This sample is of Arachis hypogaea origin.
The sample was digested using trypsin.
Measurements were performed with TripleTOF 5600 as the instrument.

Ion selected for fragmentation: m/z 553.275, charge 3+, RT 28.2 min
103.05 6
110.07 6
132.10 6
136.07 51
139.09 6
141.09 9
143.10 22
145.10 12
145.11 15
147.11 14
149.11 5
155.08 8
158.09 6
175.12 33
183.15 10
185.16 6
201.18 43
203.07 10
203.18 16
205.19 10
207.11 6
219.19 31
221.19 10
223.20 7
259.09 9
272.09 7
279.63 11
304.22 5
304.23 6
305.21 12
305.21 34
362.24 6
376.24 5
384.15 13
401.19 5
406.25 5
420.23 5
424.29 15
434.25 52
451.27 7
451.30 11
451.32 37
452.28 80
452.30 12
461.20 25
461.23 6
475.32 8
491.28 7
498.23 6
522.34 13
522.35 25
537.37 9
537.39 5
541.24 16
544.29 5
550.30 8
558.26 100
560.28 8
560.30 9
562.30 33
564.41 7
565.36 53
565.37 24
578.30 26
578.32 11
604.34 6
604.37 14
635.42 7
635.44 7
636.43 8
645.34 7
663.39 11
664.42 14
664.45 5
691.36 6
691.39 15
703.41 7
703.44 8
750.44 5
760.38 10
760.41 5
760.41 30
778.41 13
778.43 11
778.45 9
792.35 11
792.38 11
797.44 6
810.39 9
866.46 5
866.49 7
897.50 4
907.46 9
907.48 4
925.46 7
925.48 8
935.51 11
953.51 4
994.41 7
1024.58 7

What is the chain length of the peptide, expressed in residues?
The peptide has 12 residues.

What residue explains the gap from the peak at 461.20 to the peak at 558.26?
Between the peaks lies a gap of 97.06, matching proline (P), for which the residue mass is 97.05.

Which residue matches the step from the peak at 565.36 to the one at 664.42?
gap=99.06; residue=valine (V); residue mass=99.07

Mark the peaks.
ion	m/z
y(1)+ +R	175.12
y(4)+ +GND	461.20
y(5)+ +P	558.26
y(5)++	279.63
y(7)+ +SF	792.35
y(9)+ +SD	994.41
b(1)+ +[iTRAQ8plex]-F	452.28
b(2)+ +L	565.36
b(3)+ +V	664.42
b(5)+ +SD	866.49
b(6)+ +S	953.51
y(1)-NH3+	158.09
y(5)-NH3+	541.24
b(6)-H2O+	935.51
a(1)+	424.29
a(2)+	537.37
a(3)+	636.43
intact tag	305.21

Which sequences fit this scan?
[iTRAQ8plex]-FLVSDSFPGNDR (confidence 0.99)